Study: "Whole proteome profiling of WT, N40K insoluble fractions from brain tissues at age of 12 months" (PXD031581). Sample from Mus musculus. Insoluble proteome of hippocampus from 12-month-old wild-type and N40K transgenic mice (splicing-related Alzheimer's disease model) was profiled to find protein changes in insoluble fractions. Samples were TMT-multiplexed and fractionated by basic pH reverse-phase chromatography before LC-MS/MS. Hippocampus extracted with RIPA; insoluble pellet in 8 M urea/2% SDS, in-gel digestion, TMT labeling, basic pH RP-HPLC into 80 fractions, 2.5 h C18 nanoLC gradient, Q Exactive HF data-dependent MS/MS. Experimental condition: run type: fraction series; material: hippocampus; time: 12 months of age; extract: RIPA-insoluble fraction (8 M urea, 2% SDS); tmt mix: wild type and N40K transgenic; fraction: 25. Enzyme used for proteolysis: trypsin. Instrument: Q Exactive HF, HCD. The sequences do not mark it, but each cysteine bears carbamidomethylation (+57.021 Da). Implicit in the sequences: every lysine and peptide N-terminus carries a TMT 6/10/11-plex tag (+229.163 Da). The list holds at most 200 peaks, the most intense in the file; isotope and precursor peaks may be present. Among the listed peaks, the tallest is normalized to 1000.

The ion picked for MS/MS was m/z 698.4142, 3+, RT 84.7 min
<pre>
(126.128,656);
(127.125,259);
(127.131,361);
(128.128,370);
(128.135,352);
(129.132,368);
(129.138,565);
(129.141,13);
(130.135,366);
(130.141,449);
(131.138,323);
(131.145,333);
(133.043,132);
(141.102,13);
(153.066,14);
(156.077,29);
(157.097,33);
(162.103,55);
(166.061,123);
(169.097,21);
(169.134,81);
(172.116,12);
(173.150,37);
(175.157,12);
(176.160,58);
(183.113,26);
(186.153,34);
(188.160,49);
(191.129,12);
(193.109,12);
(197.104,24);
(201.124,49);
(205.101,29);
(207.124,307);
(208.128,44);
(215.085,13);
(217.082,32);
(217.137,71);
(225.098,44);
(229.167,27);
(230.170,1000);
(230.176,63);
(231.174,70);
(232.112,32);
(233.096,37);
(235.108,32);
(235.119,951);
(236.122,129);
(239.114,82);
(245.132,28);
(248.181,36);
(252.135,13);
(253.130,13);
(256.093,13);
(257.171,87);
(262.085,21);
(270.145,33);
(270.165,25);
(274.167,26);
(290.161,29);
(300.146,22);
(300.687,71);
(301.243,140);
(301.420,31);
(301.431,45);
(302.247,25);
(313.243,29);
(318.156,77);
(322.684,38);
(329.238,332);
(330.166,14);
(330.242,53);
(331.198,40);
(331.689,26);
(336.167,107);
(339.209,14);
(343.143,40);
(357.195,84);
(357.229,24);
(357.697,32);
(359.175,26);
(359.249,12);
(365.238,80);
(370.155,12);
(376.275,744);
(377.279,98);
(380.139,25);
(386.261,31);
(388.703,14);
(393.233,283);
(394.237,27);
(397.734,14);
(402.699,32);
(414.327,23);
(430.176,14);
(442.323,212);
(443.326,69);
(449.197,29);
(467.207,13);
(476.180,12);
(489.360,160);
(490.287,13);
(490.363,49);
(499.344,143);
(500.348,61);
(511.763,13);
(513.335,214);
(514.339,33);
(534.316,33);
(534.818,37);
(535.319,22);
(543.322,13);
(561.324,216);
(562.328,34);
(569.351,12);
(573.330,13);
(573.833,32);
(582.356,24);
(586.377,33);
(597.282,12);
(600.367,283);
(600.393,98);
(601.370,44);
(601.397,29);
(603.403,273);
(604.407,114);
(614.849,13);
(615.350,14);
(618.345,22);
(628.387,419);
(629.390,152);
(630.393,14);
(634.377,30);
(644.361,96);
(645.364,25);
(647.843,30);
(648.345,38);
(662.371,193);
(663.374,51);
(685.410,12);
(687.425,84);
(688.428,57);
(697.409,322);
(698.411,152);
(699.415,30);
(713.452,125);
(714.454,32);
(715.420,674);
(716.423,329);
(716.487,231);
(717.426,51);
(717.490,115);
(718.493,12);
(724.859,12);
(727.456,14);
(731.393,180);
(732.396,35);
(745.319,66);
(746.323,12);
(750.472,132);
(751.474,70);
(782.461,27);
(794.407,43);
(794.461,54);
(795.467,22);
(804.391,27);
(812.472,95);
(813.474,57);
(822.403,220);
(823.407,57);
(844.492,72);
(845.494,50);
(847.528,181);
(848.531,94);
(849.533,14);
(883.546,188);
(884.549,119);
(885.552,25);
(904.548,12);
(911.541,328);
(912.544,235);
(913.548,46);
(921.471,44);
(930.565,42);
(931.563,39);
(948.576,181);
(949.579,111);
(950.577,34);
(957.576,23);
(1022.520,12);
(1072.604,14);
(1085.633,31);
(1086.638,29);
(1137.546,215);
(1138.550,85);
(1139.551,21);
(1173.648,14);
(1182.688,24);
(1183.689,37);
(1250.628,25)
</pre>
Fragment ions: 376.275 -> y1, 489.360 -> y2, 603.403 -> y3, 716.487 -> y4, 847.528 -> y5, 948.576 -> y6, 1085.633 -> y7, 543.322 -> y7²⁺, 1182.688 -> y8, 329.238 -> b1, 442.323 -> b2, 499.344 -> b3, 628.387 -> b4, 715.420 -> b5, 812.472 -> b6, 911.541 -> b7, 573.330 -> b9²⁺, 359.249 -> y1-NH3, 586.377 -> y3-NH3, 930.565 -> y6-H2O, 534.316 -> y7-H2O²⁺, 794.461 -> b6-H2O, 614.849 -> b10-H2O²⁺, 301.243 -> a1, 414.327 -> a2, 600.393 -> a4, 687.425 -> a5, 883.546 -> a7, 698.411 -> prec³⁺, 318.156 -> internal-PHT-H2O, 336.167 -> internal-PHT, 359.175 -> internal-MLN, 370.155 -> internal-HTM, 467.207 -> internal-PHTM, 230.170 -> cleaved tag, 126.128 -> reporter ion, 127.125 -> reporter ion, 127.131 -> reporter ion, 128.128 -> reporter ion, 128.135 -> reporter ion, 129.132 -> reporter ion, 129.138 -> reporter ion, 129.141 -> reporter ion, 130.135 -> reporter ion, 130.141 -> reporter ion, 131.138 -> reporter ion, 131.145 -> reporter ion, 231.174 -> cleaved tag M+1, 302.247 -> a1 M+1, 330.242 -> b1 M+1, 377.279 -> y1 M+1, 443.326 -> b2 M+1, 490.363 -> y2 M+1, 500.348 -> b3 M+1, 534.818 -> y7-H2O²⁺ M+1, 535.319 -> y7-H2O²⁺ M+2, 601.397 -> a4 M+1, 604.407 -> y3 M+1, 615.350 -> b10-H2O²⁺ M+1, 629.390 -> b4 M+1, 630.393 -> b4 M+2, 688.428 -> a5 M+1, 716.423 -> b5 M+1, 717.426 -> b5 M+2, 717.490 -> y4 M+1, 718.493 -> y4 M+2, 795.467 -> b6-H2O M+1, 813.474 -> b6 M+1, 848.531 -> y5 M+1, 849.533 -> y5 M+2, 884.549 -> a7 M+1, 885.552 -> a7 M+2, 912.544 -> b7 M+1, 913.548 -> b7 M+2, 931.563 -> y6-H2O M+1, 949.579 -> y6 M+1, 950.577 -> y6 M+2, 1086.638 -> y7 M+1
Shortlist: {"VLGESPVPHTMLNLK": "99%"}
Modifications: only the fixed ones
Error: +4.2 ppm
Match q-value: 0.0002
Measured neutral mass: 2092.221 Da
Likely also present: YPATCVTDIMLSHK, charge 3, m/z 698.71; its peaks: 490.287 -> b2, 513.335 -> y2, 561.324 -> b3, 600.367 -> y3, 662.371 -> b4, 713.452 -> y4, 822.403 -> b5, 844.492 -> y5, 921.471 -> b6, 957.576 -> y6, 1022.520 -> b7, 1072.604 -> y7, 1137.546 -> b8, 1173.648 -> y8, 1250.628 -> b9